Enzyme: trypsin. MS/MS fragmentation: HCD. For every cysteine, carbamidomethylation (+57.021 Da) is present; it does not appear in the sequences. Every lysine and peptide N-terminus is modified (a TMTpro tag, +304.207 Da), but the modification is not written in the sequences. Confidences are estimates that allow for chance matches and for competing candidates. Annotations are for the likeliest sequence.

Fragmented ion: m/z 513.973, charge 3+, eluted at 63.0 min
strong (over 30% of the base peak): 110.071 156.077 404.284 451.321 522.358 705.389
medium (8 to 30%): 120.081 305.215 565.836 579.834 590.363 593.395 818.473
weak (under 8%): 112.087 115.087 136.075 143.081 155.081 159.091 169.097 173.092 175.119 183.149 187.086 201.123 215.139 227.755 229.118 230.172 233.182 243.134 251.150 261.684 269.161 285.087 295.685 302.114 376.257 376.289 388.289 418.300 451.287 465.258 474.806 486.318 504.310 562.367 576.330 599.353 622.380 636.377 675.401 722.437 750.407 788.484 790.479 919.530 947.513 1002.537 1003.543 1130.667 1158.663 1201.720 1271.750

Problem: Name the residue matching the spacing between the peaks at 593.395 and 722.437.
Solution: Difference 129.042, in line with glutamate (E) (residue mass 129.043).

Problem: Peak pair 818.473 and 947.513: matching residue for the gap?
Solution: The step is 129.040; glutamate (E) has residue mass 129.043 and matches it.

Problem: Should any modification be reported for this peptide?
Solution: No, there is none to report.

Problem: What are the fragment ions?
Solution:
451.321	y1
522.358	y2
261.684	y2^2
593.395	y3
722.437	y4
404.284	b1
590.363	b2
705.389	b3
818.473	b4
947.513	b5
376.289	a1
562.367	a2
790.479	a4
115.087	int. AA-CO
143.081	int. AA
201.123	int. DL-CO
215.139	int. LE-CO
229.118	int. DL
243.134	int. LE
302.114	int. WD
159.091	imm(W)
305.215	whole tag

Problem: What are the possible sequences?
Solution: VWDLEAAK - confident

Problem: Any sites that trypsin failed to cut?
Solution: No, none.

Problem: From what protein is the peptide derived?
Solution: Katanin p80 WD40 repeat-containing subunit B1 (KATNB1, Q9BVA0), residues 89 to 96.

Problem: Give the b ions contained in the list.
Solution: b1, b2, b3, b4 and b5.